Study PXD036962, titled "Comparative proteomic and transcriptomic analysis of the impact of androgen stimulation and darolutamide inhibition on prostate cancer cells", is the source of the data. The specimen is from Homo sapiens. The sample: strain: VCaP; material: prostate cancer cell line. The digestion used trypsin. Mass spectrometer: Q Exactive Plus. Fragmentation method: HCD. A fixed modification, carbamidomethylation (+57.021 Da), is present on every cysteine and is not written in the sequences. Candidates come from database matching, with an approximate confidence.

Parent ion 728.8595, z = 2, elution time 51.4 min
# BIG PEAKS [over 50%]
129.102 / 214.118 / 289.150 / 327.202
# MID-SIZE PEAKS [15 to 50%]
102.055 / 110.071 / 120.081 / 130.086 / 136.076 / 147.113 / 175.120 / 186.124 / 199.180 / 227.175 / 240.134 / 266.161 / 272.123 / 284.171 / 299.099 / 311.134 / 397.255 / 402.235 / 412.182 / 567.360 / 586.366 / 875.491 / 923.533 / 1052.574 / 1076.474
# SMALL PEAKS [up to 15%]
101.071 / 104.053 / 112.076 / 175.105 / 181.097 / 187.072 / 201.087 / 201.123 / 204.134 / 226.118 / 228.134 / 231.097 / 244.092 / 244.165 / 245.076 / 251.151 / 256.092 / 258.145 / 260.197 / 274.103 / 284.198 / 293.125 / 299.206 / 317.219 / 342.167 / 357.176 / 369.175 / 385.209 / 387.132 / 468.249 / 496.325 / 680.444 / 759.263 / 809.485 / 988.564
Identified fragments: y1 (147.113), y2 (284.171), y3 (397.255), y4 (496.325), y5 (567.360), y6 (680.444), y7 (809.485), y8 (923.533), y9 (1052.574), b2 (187.072), b3 (274.103), y1-H2O (129.102), y1-NH3 (130.086), y2-H2O (266.161), b3-H2O (256.092), b4-H2O (387.132), b7-H2O (759.263), a1 (102.055), int(IAV) (284.198), int(NEI) (357.176), immonium M (104.053), immonium H (110.071)
Proposed sequence: EGSMENEIAVLHK
Probability: 0.99
PTMs: none | Chemical formula: C61H101N17O22S | Monoisotopic mass: 1455.7028 Da | Backbone bonds with an ion: 11 of 12 | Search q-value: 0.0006 | Protein: Calcium/calmodulin-dependent protein kinase type 1 (CAMK1, Q14012) | Residues: 60-72 | Protein's organism: Homo sapiens | Neutral mass: 1455.704 Da | Residues the ladder does not order: E1-G2